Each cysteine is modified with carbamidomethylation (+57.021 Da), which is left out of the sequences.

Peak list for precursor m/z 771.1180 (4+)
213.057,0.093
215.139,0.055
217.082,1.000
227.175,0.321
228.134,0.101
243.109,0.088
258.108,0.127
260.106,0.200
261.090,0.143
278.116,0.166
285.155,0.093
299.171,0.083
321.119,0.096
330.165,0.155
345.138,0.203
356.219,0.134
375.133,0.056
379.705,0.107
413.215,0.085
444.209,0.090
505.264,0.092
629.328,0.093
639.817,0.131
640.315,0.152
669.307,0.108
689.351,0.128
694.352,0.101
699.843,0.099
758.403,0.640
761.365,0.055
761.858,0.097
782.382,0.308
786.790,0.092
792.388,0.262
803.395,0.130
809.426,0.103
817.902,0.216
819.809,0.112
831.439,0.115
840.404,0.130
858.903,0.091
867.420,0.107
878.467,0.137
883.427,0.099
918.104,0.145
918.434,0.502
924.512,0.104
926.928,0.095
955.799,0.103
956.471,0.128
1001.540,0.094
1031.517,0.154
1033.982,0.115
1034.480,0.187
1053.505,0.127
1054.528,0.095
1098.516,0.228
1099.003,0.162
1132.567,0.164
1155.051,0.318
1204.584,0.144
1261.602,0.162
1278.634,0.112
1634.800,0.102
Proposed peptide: SELSEQVLETLHDAMHETLCPGVTDAAK
ID confidence: 99%
Calculated monoisotopic mass: 3080.4431 Da
Bonds covered: 14 of 27
Source protein: Collagen alpha-3(VI) chain (COL6A3, P12111)
Neutral mass: 3080.443 Da
Order not fixed by the main ion series: S1-E2, S4-Q6, T10-L11, H12-M15, P21-V23, T24-K28
Ions assigned: TL internal (215.139), b2 (217.082), QV internal (228.134), EQ internal (258.108), b3 (330.165), SEQ internal (345.138), y8 2+ (379.705), SEQV internal (444.209), y5 (505.264), y13 2+ (699.843), y8 (758.403), y22 3+ (803.395), y25 3+ (918.104), y9 (918.434), y17 2+ (926.928), y26 3+ (955.799), y10 (1031.517), y19 2+ (1033.982), y19 2+ isotope (1034.480), y20 2+ (1098.516), y11 (1132.567), y21 2+ (1155.051), y22 2+ (1204.584), y12 (1261.602)

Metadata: The origin of the sample is Homo sapiens. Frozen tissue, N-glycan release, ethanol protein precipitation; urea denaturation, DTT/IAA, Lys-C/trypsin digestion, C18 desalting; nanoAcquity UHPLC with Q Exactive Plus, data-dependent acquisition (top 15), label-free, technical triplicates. Sample details: material: lung tissue; clinical group: lung adenocarcinoma tumor; method: nanoLC-MS/MS, Q Exactive Plus, data-dependent, label-free. The data were collected using HCD fragmentation.